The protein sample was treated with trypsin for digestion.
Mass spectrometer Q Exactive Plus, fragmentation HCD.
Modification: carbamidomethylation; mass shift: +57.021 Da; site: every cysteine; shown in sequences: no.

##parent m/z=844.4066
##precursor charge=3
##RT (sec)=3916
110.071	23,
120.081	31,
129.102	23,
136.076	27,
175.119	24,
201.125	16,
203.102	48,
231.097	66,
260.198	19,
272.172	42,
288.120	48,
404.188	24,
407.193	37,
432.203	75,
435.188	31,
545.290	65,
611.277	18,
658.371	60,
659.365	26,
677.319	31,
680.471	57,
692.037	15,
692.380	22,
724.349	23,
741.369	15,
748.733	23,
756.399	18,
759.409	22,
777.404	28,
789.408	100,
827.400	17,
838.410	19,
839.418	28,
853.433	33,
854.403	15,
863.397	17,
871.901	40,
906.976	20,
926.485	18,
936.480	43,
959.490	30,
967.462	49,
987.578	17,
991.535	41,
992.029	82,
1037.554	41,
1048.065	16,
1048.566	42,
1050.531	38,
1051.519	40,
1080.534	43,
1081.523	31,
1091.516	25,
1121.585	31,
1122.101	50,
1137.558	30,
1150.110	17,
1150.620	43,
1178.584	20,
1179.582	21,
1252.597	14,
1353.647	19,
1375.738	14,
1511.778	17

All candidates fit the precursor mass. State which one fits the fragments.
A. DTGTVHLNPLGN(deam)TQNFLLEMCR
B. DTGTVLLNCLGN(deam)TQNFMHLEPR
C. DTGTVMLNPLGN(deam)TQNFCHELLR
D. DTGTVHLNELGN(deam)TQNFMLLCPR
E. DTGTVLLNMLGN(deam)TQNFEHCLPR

(D)
Matched b and y ion counts: 4 for A, 2 for B, 1 for C, 19 for D and 3 for E.

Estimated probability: 0.95
What each peak is:
110.071  immonium H
120.081  immonium F
175.119  y_1+
272.172  y_2+
432.203  y_3+
545.290  y_4+
611.277  b_6+
658.371  y_5+
677.319  b_13++
724.349  b_7+
789.408  y_6+
838.410  b_8+
863.397  b_16-NH3++
871.901  b_16++
936.480  y_7+
967.462  b_9+
1050.531  y_8+
1080.534  b_10+
1137.558  b_11+
1178.584  y_9+
1179.582  y_9+ 13C
1252.597  b_12+
1353.647  b_13+